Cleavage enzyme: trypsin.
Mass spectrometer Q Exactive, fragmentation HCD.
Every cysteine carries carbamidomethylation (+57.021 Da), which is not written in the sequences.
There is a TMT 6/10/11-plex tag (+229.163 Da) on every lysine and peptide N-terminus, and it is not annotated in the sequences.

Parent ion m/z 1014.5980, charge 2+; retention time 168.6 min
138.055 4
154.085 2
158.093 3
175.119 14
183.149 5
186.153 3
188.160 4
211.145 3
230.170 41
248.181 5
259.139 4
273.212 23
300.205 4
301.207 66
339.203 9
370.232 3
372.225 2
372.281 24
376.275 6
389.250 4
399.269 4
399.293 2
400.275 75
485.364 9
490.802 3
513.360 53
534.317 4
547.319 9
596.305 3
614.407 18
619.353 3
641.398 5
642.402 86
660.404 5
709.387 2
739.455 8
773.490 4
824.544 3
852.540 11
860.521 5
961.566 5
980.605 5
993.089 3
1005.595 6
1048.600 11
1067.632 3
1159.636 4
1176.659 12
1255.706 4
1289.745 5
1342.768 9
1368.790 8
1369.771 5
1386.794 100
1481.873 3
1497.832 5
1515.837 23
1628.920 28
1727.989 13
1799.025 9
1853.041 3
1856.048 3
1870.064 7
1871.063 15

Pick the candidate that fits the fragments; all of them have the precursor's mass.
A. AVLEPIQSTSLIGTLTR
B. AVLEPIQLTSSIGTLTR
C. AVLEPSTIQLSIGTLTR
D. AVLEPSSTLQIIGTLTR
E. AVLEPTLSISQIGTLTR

AVLEPIQSTSLIGTLTR, candidate A. Series b and y, matched ions: 25 for A, 20 for B, 17 for C, 18 for D and 16 for E.

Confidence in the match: 0.99
Ion assignments:
  175.119 y1
  389.250 y3
  547.319 y5
  660.404 y6
  773.490 y7
  860.521 y8
  961.566 y9
  1048.600 y10
  1176.659 y11
  1289.745 y12
  1386.794 y13
  1515.837 y14
  1628.920 y15
  1727.989 y16
  301.207 b1
  400.275 b2
  513.360 b3
  642.402 b4
  739.455 b5
  852.540 b6
  980.605 b7
  1067.632 b8
  1255.706 b10
  1368.790 b11
  1481.873 b12
  158.093 y1-NH3
  259.139 y2-NH3
  372.225 y3-NH3
  1159.636 y11-NH3
  1369.771 y13-NH3
  1497.832 y14-H2O
  273.212 a1
  372.281 a2
  485.364 a3
  614.407 a4
  824.544 a6
  1005.595 parent-H2O²⁺
  183.149 internal PI-CO
  211.145 internal PI
  339.203 internal PIQ
  230.170 tag ion